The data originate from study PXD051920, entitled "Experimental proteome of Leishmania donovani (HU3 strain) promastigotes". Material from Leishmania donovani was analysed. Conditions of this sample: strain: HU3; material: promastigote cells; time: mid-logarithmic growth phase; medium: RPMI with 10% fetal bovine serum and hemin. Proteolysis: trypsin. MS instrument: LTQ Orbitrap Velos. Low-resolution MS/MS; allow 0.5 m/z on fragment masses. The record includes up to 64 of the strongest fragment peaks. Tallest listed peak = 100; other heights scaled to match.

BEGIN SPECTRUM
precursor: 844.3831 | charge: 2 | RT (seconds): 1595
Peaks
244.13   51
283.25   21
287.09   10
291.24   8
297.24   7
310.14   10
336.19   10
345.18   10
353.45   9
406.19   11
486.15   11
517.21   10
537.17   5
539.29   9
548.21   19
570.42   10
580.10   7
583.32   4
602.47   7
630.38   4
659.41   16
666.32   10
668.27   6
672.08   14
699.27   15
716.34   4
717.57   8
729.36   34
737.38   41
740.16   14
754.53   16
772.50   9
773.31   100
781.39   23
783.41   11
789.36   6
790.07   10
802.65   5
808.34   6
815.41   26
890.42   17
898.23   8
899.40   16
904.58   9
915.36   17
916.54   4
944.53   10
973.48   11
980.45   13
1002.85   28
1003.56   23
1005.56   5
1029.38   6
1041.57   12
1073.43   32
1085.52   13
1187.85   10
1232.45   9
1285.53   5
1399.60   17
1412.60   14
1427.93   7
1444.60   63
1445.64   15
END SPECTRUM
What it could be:
* NSSDPNASAAGGTQADPK: 0.99
Modifications: none
Theoretical neutral mass: 1686.7445 Da
Error: +4.2 ppm
Intensity explained: 36%
Bonds covered: 5 of 17
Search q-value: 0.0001
From protein: Dynamin central region family protein (CGC20_24945, A0A504XPH1)
Protein positions: 514-531
Order not fixed by the main ion series: N1-S3, D4-N6, A7-G11, T13-D16, P17-K18
Identified fragments: 244.13: y2; 659.41: y6; 716.34: y7; 1073.43: y12; 537.17: y12^2+; 1399.60: y15; 1029.38: b12; 1444.60: b16; 699.27: y7-NH3; 668.27: b7-H2O; 773.31: y8 or b8; 915.36: b10 or y10; 1445.64: b16 iso1